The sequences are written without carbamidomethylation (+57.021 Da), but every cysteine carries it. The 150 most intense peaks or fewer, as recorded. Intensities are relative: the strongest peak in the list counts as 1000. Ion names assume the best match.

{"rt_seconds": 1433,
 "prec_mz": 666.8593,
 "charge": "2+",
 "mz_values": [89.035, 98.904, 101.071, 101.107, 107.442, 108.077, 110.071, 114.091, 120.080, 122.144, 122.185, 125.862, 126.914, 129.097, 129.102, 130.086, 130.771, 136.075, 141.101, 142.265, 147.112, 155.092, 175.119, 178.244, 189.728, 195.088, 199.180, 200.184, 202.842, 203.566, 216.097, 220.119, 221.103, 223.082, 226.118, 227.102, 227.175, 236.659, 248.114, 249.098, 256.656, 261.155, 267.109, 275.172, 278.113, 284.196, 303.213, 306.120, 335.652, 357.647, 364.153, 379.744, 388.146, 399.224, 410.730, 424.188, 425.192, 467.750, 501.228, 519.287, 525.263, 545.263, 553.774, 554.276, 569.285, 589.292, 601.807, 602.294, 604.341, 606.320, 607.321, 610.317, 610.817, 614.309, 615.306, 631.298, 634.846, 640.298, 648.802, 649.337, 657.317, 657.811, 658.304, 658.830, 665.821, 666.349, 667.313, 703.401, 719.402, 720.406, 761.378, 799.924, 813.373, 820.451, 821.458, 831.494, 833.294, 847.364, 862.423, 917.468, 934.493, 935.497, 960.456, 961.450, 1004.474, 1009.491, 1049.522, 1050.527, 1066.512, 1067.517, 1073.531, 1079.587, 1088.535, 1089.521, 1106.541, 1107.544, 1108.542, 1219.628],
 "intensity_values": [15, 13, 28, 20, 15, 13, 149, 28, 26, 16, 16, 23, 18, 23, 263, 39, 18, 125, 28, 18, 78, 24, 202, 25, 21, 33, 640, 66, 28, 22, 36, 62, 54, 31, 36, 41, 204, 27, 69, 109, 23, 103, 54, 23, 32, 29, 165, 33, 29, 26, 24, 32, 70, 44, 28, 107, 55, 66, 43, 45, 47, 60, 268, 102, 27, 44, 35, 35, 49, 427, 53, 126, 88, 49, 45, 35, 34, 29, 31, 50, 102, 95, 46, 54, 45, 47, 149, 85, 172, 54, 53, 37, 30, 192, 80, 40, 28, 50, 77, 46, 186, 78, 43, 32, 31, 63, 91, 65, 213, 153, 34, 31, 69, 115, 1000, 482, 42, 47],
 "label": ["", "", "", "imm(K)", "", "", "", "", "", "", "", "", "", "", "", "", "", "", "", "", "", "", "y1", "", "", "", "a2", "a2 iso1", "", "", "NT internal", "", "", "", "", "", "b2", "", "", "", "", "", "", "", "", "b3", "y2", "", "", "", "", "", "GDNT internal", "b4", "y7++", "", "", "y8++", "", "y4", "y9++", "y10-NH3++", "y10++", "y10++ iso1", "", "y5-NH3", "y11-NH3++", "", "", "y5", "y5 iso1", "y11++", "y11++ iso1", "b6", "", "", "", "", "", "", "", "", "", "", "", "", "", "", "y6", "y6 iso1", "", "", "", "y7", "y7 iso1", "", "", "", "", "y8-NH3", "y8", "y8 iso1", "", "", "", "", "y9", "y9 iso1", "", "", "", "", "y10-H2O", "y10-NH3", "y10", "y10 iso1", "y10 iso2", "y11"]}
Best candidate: LIGDNTISSEKR 0.99
Monoisotopic mass: 1331.7045 Da
Matched intensity: 59%
Precursor neutral mass: 1331.704 Da
Residues whose order the peaks leave open: S9-E10
Probable co-eluting peptide: HEQHVTDLINK (2+), giving y1 147.112, y2 261.155, b2 267.109, b5 631.298, y6 703.401, b7 847.364, b8 960.456, b9 1073.531

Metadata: The biological material was derived from Prevotella intermedia ATCC 25611 = DSM 20706. Sample details: strain: ATCC 25611; medium: brain-heart infusion and tryptic soy broth with hemin, vitamin K and cysteine; time: 24 h growth. The enzyme used for digestion was trypsin. Mass spectrometer: Orbitrap Fusion Lumos.